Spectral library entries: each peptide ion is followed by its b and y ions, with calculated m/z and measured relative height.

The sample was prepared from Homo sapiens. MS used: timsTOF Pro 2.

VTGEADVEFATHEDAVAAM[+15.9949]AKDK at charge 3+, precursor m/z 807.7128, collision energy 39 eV
608.307 26 y5
701.835 97 y13++
875.409 75 y16++
982.457 66 y18++
1017.975 85 y19++
1111.008 56 y21++
1161.531 100 y22++
1164.557 48 y11

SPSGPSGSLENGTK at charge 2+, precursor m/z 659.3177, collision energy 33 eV
329.146 68 b4
419.225 6 y4
426.198 55 b5
548.267 71 y5
748.384 13 y7
805.405 43 y8
892.437 52 y9
899.411 68 b10
989.490 100 y10
1013.453 63 b11
1046.511 78 y11
1133.543 57 y12
1171.523 6 b13

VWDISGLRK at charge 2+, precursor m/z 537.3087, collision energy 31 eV
286.155 39 b2
401.182 59 b3
473.319 44 y4
560.352 19 y5
658.320 45 b6
673.436 40 y6
788.462 100 y7
927.505 40 b8
974.542 43 y8

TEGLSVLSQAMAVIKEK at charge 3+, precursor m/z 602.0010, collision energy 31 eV
231.098 25 b2
288.119 51 b3
404.250 48 y3
509.292 75 y9++
552.808 58 y10++
609.350 77 y11++
616.403 69 y5
658.884 42 y12++
687.440 29 y6
700.388 12 b7
702.400 67 y13++
758.942 29 y14++
787.420 31 b8
787.453 100 y15++
818.480 45 y7
851.974 49 y16++
889.518 48 y8
915.478 14 b9
1017.576 25 y9
1104.608 20 y10
1117.556 38 b11
1217.692 49 y11

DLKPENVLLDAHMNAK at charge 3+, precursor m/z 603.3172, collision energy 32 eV
218.150 43 y2
300.650 26 y5++
332.193 31 y3
349.179 79 b6++
393.682 55 y7++
450.224 49 y8++
463.233 56 y4
506.766 28 y9++
569.311 54 b10++
583.309 35 b5
600.292 100 y5
671.329 23 y6
697.352 47 b6
726.369 74 y13++
738.879 79 b13++
786.356 58 y7
790.417 14 y14++
796.420 35 b7
899.440 85 y8
909.504 36 b8
1012.524 45 y9
1111.593 42 y10
1137.615 28 b10
1225.636 26 y11

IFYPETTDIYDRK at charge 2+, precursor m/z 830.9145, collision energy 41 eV
261.160 100 b2
424.223 62 b3
581.304 62 y4
650.318 12 b5
694.388 53 y5
751.366 74 b6
809.415 36 y6
910.463 46 y7
967.441 11 b8
1011.511 62 y8
1080.525 41 b9
1140.553 39 y9
1237.606 35 y10
1400.669 32 y11
1547.738 16 y12

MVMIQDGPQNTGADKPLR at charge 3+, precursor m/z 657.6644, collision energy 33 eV
231.116 91 b2
362.157 48 b3
385.256 68 y3
475.241 39 b4
513.351 49 y4
598.823 85 y11++
627.333 44 y12++
628.378 45 y5
684.847 85 y13++
748.876 66 y14++
756.436 47 y7
805.418 97 y15++
857.484 41 y8
870.939 57 y16++
920.473 61 y17++
971.527 100 y9
1000.459 41 b9
1253.660 38 y12

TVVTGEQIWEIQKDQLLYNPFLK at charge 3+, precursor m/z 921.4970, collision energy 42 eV
201.123 55 b2
401.239 63 b4
504.300 62 y8++
504.318 59 y4
618.361 100 y5
689.890 41 y11++
715.362 82 b7
753.919 80 y12++
781.424 34 y6
810.461 83 y13++
828.446 50 b8
874.983 75 y14++
894.508 44 y7
968.022 50 y15++
1007.592 28 y8
1024.564 61 y16++
1088.594 37 y17++
1135.651 52 y9
1153.115 72 y18++
1181.626 89 y19++
1232.150 51 y20++
1281.684 29 y21++
1619.916 27 y13

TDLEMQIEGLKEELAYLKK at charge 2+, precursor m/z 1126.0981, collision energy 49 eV
551.355 100 y4
590.249 88 b5
718.308 71 b6
735.476 40 y6
993.562 86 y8
1130.540 29 b10
1291.762 63 y11
1420.805 40 y12
1533.889 52 y13

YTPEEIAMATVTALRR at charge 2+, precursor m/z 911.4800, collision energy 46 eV
265.118 100 b2
616.389 36 y5
733.340 49 b6
804.377 69 b7
887.542 34 y8
1089.620 66 y10
1331.746 77 y12

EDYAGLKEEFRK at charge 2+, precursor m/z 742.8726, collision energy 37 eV
479.177 82 b4
649.283 44 b6
708.367 32 y5
836.462 90 y6
1006.568 56 y8
1035.463 100 b9
1077.605 44 y9
1182.531 51 b10

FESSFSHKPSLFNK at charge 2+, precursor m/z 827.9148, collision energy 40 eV
261.156 50 y2
277.118 100 b2
705.393 46 y6
950.437 34 b8
970.547 50 y8
1378.711 35 y12

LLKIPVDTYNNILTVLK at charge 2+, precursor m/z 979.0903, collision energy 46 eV
355.270 35 b3
359.265 38 y3
468.354 100 b4
573.397 51 y5
779.503 16 b7
880.550 39 b8
1178.678 8 y10
1293.705 15 y11
1392.773 32 y12
1489.826 25 y13
1602.910 29 y14